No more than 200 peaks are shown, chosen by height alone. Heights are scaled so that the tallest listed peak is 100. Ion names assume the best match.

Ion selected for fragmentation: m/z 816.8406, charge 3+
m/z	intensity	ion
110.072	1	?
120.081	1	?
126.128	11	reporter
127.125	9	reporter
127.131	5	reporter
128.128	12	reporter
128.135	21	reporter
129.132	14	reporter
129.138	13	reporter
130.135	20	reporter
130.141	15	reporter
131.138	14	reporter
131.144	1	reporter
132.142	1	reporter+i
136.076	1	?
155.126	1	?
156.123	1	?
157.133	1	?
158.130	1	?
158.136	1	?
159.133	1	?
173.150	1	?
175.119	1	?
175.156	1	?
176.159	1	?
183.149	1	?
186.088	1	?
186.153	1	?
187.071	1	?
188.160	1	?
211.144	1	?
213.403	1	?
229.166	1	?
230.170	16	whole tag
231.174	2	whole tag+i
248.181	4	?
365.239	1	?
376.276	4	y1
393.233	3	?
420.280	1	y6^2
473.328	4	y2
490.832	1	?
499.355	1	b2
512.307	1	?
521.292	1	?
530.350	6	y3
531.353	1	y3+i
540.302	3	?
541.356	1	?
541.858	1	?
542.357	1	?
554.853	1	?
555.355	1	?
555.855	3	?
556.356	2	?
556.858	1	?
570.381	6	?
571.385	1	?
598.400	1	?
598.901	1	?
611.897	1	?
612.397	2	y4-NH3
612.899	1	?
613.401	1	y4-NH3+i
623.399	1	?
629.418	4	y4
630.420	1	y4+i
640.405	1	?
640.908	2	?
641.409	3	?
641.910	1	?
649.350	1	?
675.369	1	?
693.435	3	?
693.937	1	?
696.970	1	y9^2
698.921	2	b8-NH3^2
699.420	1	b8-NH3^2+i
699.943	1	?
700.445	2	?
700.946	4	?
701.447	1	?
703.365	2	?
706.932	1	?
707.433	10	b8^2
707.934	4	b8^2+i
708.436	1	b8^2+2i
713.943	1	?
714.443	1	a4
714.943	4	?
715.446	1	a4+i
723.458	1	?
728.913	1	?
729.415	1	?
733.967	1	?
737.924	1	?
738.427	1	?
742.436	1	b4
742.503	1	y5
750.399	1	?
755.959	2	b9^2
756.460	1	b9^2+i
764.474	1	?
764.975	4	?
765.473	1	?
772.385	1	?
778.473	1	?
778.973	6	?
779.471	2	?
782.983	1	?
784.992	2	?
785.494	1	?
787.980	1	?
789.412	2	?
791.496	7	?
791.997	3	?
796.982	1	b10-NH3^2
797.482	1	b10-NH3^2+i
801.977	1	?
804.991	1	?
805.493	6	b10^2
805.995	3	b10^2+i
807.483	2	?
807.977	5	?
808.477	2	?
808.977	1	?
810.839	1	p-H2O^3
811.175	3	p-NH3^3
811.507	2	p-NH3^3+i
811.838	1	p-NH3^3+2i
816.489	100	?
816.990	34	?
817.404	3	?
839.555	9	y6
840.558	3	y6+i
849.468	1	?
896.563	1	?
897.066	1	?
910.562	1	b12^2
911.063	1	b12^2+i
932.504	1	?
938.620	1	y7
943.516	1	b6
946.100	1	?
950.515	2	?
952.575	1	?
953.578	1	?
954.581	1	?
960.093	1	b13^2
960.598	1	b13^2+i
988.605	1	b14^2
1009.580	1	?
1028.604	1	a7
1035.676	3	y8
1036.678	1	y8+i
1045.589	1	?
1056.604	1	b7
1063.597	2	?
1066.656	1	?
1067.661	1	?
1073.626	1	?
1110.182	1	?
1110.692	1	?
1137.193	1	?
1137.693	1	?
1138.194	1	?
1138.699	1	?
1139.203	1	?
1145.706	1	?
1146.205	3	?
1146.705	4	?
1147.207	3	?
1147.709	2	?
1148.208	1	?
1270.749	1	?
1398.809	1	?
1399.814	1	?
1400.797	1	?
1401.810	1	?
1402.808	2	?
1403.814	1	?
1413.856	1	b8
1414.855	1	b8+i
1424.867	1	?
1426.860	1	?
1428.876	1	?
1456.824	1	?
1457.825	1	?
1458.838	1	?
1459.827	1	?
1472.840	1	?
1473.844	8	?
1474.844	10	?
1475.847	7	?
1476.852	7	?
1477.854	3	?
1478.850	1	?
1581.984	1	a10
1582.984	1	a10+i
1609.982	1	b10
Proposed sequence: [TMT6plex]-LRNESNLK[TMT6plex]PVPIVGPK[TMT6plex]
ID confidence: very strong
Could also be: n/a
Modifications: a TMT 6/10/11-plex tag on the N-terminus, a TMT 6/10/11-plex tag on K8 and a TMT 6/10/11-plex tag on K16 | Formula: C103[13C]12H197N26[15N]3O28 | Monoisotopic mass: 2447.5196 Da | Mass error: -8.0 ppm | Matched intensity: 42% | Bonds covered: 12 of 15 | Residues whose order the peaks leave open: L1-R2, N3-E4, S5-N6

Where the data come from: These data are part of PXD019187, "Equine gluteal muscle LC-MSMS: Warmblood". Source species: Equus caballus. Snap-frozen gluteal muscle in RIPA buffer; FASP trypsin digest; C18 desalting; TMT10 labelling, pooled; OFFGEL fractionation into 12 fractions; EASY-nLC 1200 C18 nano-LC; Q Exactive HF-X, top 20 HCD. Sample details: strain: Warmblood; material: gluteus medius muscle; mixed groups: myofibrillar myopathy and control horses in one TMT10 set; extract: RIPA buffer protein extract, tryptic peptides. Protein digestion was performed with trypsin.